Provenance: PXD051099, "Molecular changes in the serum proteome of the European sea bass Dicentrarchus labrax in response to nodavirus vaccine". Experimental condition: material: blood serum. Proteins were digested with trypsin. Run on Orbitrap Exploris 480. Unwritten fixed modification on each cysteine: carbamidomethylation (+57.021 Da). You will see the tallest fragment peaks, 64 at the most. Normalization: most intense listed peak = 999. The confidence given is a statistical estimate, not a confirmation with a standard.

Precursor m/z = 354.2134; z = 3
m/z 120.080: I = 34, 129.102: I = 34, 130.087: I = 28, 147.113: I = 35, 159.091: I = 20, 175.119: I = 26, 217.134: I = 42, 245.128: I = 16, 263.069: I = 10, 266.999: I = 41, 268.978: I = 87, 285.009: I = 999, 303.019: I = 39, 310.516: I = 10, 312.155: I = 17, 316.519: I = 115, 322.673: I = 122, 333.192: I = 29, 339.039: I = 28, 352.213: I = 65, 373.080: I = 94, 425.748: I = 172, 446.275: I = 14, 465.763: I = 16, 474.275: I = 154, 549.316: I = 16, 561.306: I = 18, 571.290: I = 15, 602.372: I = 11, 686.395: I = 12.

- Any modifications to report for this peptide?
  No modifications to list.

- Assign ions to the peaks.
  {"y1+": 175.119, "y5+": 602.372, "y6++": 352.213, "y7++": 425.748, "y8++": 474.275, "y8+++": 316.519, "y6-NH3+": 686.395, "y8-NH3++": 465.763, "imm. F": 120.080}

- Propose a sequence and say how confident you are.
  IPFTASLRR (confident, 99%)